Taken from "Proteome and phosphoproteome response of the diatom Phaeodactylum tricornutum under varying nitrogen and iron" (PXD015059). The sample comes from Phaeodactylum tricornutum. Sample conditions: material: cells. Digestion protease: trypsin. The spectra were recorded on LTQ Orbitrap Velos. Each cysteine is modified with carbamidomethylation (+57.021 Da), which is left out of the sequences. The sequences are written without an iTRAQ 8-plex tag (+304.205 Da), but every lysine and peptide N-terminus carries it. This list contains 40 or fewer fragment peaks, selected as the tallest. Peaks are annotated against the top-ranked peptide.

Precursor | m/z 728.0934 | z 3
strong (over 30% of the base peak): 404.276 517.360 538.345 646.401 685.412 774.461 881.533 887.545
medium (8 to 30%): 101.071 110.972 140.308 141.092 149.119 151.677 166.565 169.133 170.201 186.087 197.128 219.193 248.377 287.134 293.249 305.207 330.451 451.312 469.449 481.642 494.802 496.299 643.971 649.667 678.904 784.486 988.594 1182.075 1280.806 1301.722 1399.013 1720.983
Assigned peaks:
101.071 immonium Q
169.133 internal PV-CO
186.087 internal GQ
197.128 internal PV
287.134 internal TGQ
305.207 cleaved tag
404.276 b_1
451.312 y_1
496.299 y_6-H2O^2
517.360 b_2
538.345 y_2
646.401 b_3
685.412 y_3
774.461 b_4
784.486 y_4
881.533 y_5
887.545 b_5
988.594 b_6
1301.722 b_9
Peptide candidates:
* VLEQLTGQQPVFSK | confident, 99%
Calculated monoisotopic mass: 2181.2619 Da | Error: -1.6 ppm | Matched intensity: 75% | Source protein: 50S ribosomal protein L5, chloroplastic (PTTT1_LOCUS32533, A0A8J9SAR4) | Taxon: Phaeodactylum tricornutum | Observed mass: 2181.258 Da | Order taken from the database: G7-Q9